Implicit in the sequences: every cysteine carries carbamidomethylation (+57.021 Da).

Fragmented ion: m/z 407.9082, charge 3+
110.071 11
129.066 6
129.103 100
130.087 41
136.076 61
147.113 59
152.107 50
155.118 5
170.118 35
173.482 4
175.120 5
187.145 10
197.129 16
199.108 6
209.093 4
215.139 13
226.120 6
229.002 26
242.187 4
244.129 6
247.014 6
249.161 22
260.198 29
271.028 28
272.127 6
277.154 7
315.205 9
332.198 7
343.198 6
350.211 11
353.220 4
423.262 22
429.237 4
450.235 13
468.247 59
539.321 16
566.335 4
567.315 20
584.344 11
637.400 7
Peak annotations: y1 (147.113), y2 (260.198), y3 (423.262), y4 (637.400), y1-H2O (129.103), y1-NH3 (130.087), y2-H2O (242.187), b3-H2O (353.220), b4-H2O (468.247), b5-H2O (567.315), a2 (215.139), int. KD (244.129), int. YL-CO (249.161), int. YL (277.154), int. KDV (343.198), int. DVK(+86.04) (429.237), imm Y (136.076)
Call: EIKDVK(+86.04)YLK
Assignment confidence: 90%
PTMs: hydroxyisobutyrylation on K6
Molecular formula: C57H96N12O17
Intensity explained: 61%
Source protein: Cell adhesion molecule 2 (Cadm2, Q8BLQ9)
Location: 165-173
Neutral mass: 1220.703 Da
Order not shown by the fragments: E1-V5

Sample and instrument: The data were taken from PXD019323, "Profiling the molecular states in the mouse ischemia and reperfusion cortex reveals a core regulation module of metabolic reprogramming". Origin (species): Mus musculus. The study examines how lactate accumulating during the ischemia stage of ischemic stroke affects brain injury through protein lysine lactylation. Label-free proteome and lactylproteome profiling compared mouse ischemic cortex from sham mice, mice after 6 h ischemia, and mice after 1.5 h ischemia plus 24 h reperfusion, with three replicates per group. The protein sample was treated with trypsin for digestion. The instrument was Q Exactive Plus, and the fragmentation method was HCD.